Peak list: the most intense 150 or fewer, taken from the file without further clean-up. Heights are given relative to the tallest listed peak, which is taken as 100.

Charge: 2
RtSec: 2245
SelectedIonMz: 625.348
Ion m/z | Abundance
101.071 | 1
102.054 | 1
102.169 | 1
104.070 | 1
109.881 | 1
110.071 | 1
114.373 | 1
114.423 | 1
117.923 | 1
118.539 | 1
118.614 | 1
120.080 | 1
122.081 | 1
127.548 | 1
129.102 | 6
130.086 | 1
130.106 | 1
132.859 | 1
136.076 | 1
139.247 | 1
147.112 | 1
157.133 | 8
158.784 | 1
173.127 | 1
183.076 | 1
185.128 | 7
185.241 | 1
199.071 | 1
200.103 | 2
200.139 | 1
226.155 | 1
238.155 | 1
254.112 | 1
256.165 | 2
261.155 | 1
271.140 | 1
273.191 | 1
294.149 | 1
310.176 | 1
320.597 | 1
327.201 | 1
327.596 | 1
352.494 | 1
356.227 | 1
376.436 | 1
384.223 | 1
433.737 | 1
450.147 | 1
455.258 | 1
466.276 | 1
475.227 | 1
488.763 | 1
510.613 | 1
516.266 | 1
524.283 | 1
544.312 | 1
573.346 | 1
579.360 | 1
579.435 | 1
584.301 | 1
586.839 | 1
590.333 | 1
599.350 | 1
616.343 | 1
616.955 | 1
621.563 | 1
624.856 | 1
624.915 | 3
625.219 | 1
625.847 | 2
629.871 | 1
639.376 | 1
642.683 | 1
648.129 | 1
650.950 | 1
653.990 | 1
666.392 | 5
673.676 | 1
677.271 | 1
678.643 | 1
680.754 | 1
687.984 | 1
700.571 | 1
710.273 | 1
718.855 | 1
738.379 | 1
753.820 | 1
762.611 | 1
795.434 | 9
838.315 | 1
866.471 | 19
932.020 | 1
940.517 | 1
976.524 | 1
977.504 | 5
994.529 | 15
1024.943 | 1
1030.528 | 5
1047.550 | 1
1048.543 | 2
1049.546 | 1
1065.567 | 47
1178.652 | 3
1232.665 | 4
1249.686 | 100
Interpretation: AIAQAESLRYK
Match probability: 99%
PTMs: none | Chemical formula: C55H92N16O17 | Monoisotopic mass: 1248.6826 Da | Intensity explained: 84% | Bond coverage: 10 of 10 | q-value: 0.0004 | Taxon: Homo sapiens | Residues the ladder does not order: none
What each peak is:
Imm-Q: 101.071
Imm-E: 102.054
y1-18: 129.102
y1-17: 130.086
y1-18 isotope: 130.106
Imm-Y: 136.076
y1: 147.112
a2: 157.133
b2: 185.128
int. AQ: 200.103
b3-18: 238.155
b3: 256.165
int. AQA: 271.140
y2: 310.176
a4: 356.227
b4: 384.223
y7(2+): 433.737
b5: 455.258
y3: 466.276
y8-18(2+): 488.763
y9-18(2+): 524.283
y4: 579.360
b6: 584.301
parent-18(2+): 616.343
y5: 666.392
y6: 795.434
y7: 866.471
b9: 940.517
y8-18: 976.524
y8-17: 977.504
y8: 994.529
y9-18: 1047.550
y9-17: 1048.543
y9-17 isotope: 1049.546
y9: 1065.567
y10: 1178.652
parent: 1249.686

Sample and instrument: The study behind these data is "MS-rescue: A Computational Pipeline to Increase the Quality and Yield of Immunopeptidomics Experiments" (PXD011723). The sample derives from Homo sapiens. Experimental condition: strain: Jurkat; material: cells; health: T-cell acute lymphoblastic leukemia; treatment: lysis with Triton X-100; dose: 0.113% (w/v); detergent concentration: high relative to critical micelle concentration; extract: HLA class I immunoprecipitation (W6/32); fraction: pooled odd fractions. Protease treatment was omitted before the peptides were measured. The peptides were measured on Orbitrap Fusion Lumos.